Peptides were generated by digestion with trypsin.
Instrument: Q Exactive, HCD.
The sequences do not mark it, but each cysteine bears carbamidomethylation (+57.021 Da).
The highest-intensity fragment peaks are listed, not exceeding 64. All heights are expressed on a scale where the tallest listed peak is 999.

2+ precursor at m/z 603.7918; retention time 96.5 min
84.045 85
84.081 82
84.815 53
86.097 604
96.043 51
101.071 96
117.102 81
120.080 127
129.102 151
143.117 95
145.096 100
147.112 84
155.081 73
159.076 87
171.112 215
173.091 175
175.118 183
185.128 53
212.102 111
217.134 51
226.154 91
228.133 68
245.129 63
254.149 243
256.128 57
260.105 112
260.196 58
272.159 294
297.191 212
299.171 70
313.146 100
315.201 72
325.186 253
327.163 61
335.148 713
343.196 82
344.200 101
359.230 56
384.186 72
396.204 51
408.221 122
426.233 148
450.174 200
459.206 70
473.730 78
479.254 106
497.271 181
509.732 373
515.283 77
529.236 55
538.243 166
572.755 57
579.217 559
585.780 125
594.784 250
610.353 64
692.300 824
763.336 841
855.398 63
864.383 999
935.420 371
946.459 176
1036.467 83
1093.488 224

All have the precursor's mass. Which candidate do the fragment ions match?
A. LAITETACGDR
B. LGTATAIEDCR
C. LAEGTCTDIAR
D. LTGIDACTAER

Answer: B

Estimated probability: 0.99
Ions assigned: 84.045 [imm E-H2O]; 86.097 [imm L/I]; 143.117 [a2+]; 145.096 [int TA-CO]; 155.081 [int TA-H2O]; 159.076 [int GT]; 171.112 [b2+]; 173.091 [int TA]; 175.118 [y1+]; 185.128 [int AI]; 254.149 [b3-H2O+]; 272.159 [b3+]; 315.201 [a4+]; 325.186 [b4-H2O+]; 335.148 [y2+]; 343.196 [b4+]; 426.233 [b5-H2O+]; 450.174 [y3+]; 459.206 [y8-H2O++]; 497.271 [b6-H2O+]; 509.732 [y9-H2O++]; 515.283 [b6+]; 538.243 [y10-H2O++]; 579.217 [y4+]; 594.784 [prec-H2O++]; 610.353 [b7-H2O+]; 692.300 [y5+]; 763.336 [y6+]; 864.383 [y7+]; 935.420 [y8+]; 1036.467 [y9+]; 1093.488 [y10+]